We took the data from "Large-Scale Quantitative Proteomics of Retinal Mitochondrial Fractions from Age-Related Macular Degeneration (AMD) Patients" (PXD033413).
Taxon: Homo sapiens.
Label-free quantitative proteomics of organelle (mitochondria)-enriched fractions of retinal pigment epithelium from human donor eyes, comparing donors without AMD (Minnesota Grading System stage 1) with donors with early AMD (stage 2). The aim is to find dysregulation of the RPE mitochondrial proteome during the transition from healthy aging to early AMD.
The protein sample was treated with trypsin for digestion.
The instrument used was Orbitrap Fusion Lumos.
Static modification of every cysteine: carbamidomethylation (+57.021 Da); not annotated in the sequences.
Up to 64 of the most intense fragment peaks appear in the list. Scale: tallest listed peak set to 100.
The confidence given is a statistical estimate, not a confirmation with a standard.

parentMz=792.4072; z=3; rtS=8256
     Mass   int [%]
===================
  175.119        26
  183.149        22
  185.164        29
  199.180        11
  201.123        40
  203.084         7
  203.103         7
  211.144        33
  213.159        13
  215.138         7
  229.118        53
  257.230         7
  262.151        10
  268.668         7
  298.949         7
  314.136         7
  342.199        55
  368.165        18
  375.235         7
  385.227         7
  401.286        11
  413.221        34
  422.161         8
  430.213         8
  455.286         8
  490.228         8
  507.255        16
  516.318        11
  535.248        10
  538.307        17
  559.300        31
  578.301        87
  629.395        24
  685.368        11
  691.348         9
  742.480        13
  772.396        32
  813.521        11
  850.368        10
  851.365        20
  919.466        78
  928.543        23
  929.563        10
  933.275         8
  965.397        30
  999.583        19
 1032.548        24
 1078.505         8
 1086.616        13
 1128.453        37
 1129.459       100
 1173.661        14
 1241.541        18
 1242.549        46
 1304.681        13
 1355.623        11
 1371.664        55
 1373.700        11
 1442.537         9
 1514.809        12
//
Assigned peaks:
175.119,y1+
401.286,y3+
516.318,y4+
629.395,y5+
742.480,y6+
813.521,y7+
928.543,y8+
999.583,y9+
1086.616,y10+
1173.661,y11+
1304.681,y12+
1514.809,y14+
314.136,b3-H2O+
203.103,a2+
Possible sequences:
  ETTEQSGKPIMSSADALLDLIR, probability 99%
Modified residues: none | Chemical formula: C100H171N27O37S | Monoisotopic mass: 2374.2050 Da | Cleavages seen: 12 of 21 | Source protein: Excitatory amino acid transporter 5 (SLC1A7, O00341) | Species: Homo sapiens | Order taken from the database: E1-K8, P9-I10
Probable co-eluting peptide: DLLLYDCMPWTR, charge 2, m/z 791.87; its peaks: b2+ 229.118, b4+ 455.286, y4+ 559.300, y6+ 850.368, y7+ 965.397, y8+ 1128.453, y9+ 1241.541